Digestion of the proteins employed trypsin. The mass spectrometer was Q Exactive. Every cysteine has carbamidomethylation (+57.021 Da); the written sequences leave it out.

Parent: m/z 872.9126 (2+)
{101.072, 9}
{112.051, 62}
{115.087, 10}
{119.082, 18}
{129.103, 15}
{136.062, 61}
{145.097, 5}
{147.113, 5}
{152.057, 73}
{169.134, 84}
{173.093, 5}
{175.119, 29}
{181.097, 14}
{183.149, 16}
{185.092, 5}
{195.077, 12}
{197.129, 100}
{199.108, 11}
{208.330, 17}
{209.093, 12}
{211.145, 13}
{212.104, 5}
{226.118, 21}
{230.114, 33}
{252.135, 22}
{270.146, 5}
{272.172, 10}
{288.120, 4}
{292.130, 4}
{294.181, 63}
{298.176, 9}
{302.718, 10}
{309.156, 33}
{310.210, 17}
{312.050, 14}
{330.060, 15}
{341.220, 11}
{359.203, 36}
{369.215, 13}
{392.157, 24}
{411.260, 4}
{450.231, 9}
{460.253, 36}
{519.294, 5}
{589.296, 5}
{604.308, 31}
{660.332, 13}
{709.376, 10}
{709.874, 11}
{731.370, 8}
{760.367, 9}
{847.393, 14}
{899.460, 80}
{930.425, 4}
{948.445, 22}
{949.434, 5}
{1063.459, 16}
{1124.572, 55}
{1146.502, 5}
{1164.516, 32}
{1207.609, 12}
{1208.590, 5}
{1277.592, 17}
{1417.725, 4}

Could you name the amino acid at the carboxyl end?
Residue: arginine (R).

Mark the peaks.
y1 175.119
y4 460.253
y5 589.296
y6 660.332
y7 731.370
y9 899.460
y9++ 450.231
y11 1124.572
b2 230.114
y12-H3PO4 1207.609
y12-H3PO4++ 604.308
y14-H3PO4++ 709.376
b2-H2O 212.104
b3-H2O 309.156
internal PLT(+79.97) 392.157
imm. Q 101.072
y14-H3PO4++ M+1 709.874

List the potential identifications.
TQPLT(+79.97)PQPAAAEPTSR (prob. 0.98)